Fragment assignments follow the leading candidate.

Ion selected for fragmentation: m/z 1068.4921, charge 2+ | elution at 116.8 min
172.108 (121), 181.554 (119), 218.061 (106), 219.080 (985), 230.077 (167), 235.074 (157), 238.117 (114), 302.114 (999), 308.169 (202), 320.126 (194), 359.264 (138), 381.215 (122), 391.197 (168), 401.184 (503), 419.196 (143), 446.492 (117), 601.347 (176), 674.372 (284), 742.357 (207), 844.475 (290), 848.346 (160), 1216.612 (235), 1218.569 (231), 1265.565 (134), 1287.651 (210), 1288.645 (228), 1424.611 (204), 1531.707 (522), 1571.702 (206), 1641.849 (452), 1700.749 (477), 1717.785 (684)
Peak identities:
y3 +VLK: 359.26
y6 +GEE: 674.37
y8 +GI: 844.48
y11 +EQD: 1216.61
y12 +A: 1287.65
y14 +DE: 1531.71
y15 +W: 1717.79
b2 +M(ox)A: 219.08
b3 +T: 320.13
b4 +V: 419.20
y15-NH3: 1700.75
b3-H2O: 302.11
b4-H2O: 401.18
y12 iso1: 1288.65
Peptide: M(ox)ATVWDEAEQDGIGEEVLK, probability 99%
Chemical formula: C91H142N22O35S | Share of listed intensity explained: 65% | Bonds covered: 9 of 18 | Protein: 26S proteasome regulatory subunit 6A (Psmc3, O88685) | Residues: 20-38 | Species: Mus musculus | Residues whose order the peaks leave open: M1-A2, D6-E7, E9-D11, G12-I13, G14-E16, V17-K19

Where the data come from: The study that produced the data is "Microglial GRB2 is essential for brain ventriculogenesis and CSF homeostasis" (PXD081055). The specimen is from Mus musculus. Sample details: material: whole brain; genotype: microglia-specific Grb2 knockout (Cx3cr1-Cre Grb2 fl/fl); health: hydrocephalus. The peptides come from proteins digested with trypsin. Precursors were fragmented using HCD; instrument: Q Exactive Plus.